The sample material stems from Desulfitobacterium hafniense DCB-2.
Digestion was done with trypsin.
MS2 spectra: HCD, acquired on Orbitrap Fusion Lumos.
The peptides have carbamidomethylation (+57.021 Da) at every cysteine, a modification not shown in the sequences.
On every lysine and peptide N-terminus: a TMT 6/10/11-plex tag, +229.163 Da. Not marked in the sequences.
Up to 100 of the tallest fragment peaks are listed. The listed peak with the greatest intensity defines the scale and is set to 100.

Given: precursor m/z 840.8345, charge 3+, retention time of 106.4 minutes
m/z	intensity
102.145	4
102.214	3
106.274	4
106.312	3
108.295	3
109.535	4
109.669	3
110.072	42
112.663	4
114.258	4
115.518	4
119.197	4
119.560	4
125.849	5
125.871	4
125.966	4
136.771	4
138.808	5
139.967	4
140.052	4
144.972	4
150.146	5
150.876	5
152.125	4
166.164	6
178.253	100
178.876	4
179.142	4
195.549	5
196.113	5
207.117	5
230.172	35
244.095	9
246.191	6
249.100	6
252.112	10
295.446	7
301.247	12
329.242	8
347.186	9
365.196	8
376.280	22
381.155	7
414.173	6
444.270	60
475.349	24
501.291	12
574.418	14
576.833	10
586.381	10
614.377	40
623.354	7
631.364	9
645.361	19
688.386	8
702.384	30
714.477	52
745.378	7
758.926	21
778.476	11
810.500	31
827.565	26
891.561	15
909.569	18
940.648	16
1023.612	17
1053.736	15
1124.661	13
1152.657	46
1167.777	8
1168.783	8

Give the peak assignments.
444.270: b(2)+, 714.477: y(5)-CH4SO+, 1152.657: b(9)+, 110.072: imm(H), 614.377: b(4)+, 230.172: tag ion, 810.500: b(6)+, 702.384: b(11)++, 827.565: y(6)-CH4SO+, 475.349: y(2)+, 376.280: y(1)+, 758.926: b(12)++, 645.361: b(10)++, 909.569: b(7)+, 1023.612: b(8)+, 940.648: y(7)-CH4SO+, 891.561: y(6)+, 1053.736: y(8)-CH4SO+, 574.418: y(3)+, 1124.661: a(9)+, 301.247: a(1)+, 501.291: b(3)+, 778.476: y(5)+, 586.381: a(4)+, 252.112: internal-HN, 244.095: internal-NE, 329.242: b(1)+, 1168.783: y(9)-CH4SO+ isotope, 1167.777: y(9)-CH4SO+, 365.196: internal-HNL, 381.155: internal-NEH

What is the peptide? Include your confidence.
1) VN[+0.9840]GLPVVNEHNLLIGM[+15.9949]VVK (99%)

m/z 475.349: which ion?
The identity of the m/z 475.349 peak is y(2)+: the last 2 residues (VK), charge 1+.

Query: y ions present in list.
y1, y2, y3, y5 and y6.